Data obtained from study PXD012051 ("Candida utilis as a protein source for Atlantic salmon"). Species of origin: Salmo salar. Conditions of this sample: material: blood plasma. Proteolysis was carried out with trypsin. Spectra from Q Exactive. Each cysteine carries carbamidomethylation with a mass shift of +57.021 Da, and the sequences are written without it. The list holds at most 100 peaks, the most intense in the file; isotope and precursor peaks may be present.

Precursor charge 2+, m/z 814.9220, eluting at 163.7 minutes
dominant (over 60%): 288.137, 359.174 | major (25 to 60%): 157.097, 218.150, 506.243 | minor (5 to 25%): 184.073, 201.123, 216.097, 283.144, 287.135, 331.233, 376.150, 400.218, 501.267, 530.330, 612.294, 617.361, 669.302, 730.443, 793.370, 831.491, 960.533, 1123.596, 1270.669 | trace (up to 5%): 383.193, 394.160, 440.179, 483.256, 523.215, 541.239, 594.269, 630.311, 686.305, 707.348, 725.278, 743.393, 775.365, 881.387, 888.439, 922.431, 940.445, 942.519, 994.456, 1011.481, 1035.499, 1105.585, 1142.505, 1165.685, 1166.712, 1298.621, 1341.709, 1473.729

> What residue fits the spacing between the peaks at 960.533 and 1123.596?
Observed difference: 163.063. Matching residue: tyrosine (Y). Residue mass: 163.063.

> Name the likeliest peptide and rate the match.
* (+43.01)-LMAFYETISQAIKA (prob. 0.90)

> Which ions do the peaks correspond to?
157.097 b1, 201.123 y2-NH3, 216.097 int. SQ, 218.150 y2, 287.135 int. SQA, 288.137 b2, 331.233 y3, 359.174 b3, 376.150 int. YET-H2O, 394.160 int. YET, 400.218 int. ISQA, 440.179 int. FYE, 506.243 b4, 530.330 y5, 617.361 y6, 669.302 b5, 730.443 y7, 831.491 y8, 881.387 b7-H2O, 942.519 y9-H2O, 960.533 y9, 1105.585 y10-H2O, 1123.596 y10, 1270.669 y11, 1341.709 y12

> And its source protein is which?
Apolipoprotein A-I (APOA1, B5XBH3), residues 249 to 262.